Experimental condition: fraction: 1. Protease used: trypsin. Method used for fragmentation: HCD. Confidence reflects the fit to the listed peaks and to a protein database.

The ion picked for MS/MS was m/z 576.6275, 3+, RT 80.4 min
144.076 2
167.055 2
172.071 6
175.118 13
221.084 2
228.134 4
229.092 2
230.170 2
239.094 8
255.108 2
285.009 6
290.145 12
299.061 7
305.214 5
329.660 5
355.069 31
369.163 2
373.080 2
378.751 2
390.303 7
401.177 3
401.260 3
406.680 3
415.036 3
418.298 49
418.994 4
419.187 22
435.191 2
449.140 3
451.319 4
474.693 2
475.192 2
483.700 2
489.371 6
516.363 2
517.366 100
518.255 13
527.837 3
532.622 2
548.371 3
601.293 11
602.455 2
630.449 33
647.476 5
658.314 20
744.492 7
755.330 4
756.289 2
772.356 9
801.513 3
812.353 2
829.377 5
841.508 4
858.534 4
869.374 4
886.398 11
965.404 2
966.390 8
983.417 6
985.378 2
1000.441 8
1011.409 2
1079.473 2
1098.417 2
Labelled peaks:
m/z 175.12: y1
m/z 290.15: y2
m/z 419.19: y3
m/z 518.26: y4
m/z 756.29: y6
m/z 1098.42: y10
m/z 418.30: b1
m/z 517.37: b2
m/z 630.45: b3
m/z 744.49: b4
m/z 801.51: b5
m/z 858.53: b6
m/z 401.18: y3-H2O
m/z 601.29: y5-H3PO4
m/z 658.31: y6-H3PO4
m/z 329.66: y6-H3PO4^2+
m/z 772.36: y7-H3PO4
m/z 829.38: y8-H3PO4
m/z 886.40: y9-H3PO4
m/z 1000.44: y10-H3PO4
m/z 841.51: b6-NH3
m/z 390.30: a1
m/z 489.37: a2
m/z 602.46: a3
m/z 144.08: internal NG-CO
m/z 172.07: internal NG
m/z 228.13: internal IN
m/z 229.09: internal NGG
m/z 305.21: tag ion
Peptide matches:
  [TMTpro]-LVINGGNGT[Phospho]VEDR (confidence 99%)
Measured neutral mass: 1726.861 Da